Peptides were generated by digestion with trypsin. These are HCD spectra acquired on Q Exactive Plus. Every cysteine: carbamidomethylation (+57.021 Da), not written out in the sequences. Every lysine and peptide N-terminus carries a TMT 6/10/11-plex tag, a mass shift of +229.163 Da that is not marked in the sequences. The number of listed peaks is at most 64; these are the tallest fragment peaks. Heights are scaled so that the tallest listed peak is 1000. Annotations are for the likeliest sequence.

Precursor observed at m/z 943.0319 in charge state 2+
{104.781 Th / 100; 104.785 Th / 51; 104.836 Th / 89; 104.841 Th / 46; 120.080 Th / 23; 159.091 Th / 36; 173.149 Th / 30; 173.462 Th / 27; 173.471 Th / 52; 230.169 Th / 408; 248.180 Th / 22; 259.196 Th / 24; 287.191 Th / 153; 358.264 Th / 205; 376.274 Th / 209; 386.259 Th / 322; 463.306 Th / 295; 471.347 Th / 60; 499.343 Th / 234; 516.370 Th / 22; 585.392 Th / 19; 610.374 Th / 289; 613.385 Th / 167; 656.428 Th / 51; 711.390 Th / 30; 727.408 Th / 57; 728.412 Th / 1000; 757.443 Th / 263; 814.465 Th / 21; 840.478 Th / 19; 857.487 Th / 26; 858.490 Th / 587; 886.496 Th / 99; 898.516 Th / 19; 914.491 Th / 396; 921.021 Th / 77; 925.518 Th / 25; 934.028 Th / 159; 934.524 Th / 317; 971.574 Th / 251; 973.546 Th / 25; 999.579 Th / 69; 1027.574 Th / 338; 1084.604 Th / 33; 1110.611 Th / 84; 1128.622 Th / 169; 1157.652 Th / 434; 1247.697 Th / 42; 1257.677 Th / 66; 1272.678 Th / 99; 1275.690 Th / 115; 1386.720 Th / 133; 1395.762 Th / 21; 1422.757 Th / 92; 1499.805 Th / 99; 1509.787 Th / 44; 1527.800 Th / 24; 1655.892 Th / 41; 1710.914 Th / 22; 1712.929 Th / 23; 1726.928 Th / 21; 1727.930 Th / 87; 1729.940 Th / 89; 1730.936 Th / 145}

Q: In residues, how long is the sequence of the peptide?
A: Peptide length = 12 residues.

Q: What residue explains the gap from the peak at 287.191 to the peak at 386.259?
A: The residue mass of valine (V) is 99.068, which matches the gap of 99.068.

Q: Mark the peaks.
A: 376.274 = y_1 +K; 463.306 = y_2 +S; 610.374 = y_3 +F; 757.443 = y_4 +F; 858.490 = y_5 +T; 971.574 = y_6 +I; 1157.652 = y_7 +W; 1272.678 = y_8 +D; 1386.720 = y_9 +N; 1499.805 = y_10 +L; 287.191 = b_1 +G; 386.259 = b_2 +V; 499.343 = b_3 +L; 613.385 = b_4 +N; 728.412 = b_5 +D; 914.491 = b_6 +W; 1027.574 = b_7 +I; 1128.622 = b_8 +T; 1275.690 = b_9 +F; 1422.757 = b_10 +F; 1509.787 = b_11 +S; 840.478 = y_5-H2O; 711.390 = b_5-NH3; 1110.611 = b_8-H2O; 1257.677 = b_9-H2O; 259.196 = a_1; 358.264 = a_2; 471.347 = a_3; 585.392 = a_4; 886.496 = a_6; 999.579 = a_7; 1247.697 = a_9; 934.028 = precursor-H2O²⁺; 934.524 = precursor-NH3²⁺; 120.080 = imm(F); 159.091 = imm(W); 230.169 = cleaved tag

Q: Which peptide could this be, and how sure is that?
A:
#1 GVLNDWITFFSK (99%)